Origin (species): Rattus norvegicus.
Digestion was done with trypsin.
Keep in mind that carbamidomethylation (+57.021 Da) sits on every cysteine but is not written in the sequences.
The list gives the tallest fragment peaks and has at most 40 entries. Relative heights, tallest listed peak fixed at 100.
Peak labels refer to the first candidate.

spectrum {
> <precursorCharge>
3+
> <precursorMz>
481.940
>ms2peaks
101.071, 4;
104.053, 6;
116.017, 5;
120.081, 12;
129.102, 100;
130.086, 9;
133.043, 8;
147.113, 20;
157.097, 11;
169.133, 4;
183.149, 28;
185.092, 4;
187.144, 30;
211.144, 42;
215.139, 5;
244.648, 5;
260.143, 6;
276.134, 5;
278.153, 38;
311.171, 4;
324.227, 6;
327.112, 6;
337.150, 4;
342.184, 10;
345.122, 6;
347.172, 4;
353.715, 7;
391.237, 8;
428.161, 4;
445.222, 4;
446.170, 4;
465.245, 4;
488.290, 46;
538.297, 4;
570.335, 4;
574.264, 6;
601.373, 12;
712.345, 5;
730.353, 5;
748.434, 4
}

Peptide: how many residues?
Its length is 13 residues.

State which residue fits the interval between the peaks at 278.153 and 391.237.
The two peaks differ by 113.084; this matches leucine or isoleucine (L/I), residue mass 113.084.

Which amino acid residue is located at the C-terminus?
Lysine, written K.

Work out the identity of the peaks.
y1+	147.113
y2+	278.153
y3+	391.237
y4+	488.290
y4++	244.648
y5+	601.373
b2+	157.097
b7+	730.353
y1-NH3+	130.086
y2-H2O+	260.143
b7-H2O+	712.345
a2+	129.102
internal-IP-CO	183.149
internal-PS	185.092
internal-TI-CO	187.144
internal-IP	211.144
internal-TI	215.139
internal-IIP	324.227
internal-PSC-H2O	327.112
internal-PLM	342.184
internal-PSC	345.122
internal-PSCT	446.170
immonium M	104.053
immonium C(cam)	133.043

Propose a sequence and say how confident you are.
GVKPSCTIIPLMK
Match probability: 0.99

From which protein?
Fatty acid synthase (Fasn, P12785), residues 774 to 786.

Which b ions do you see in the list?
b2 and b7.

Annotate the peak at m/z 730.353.
m/z: 730.353 | Ion: b7+ | Description: the first 7 residues (GVKPSCT), charge 1+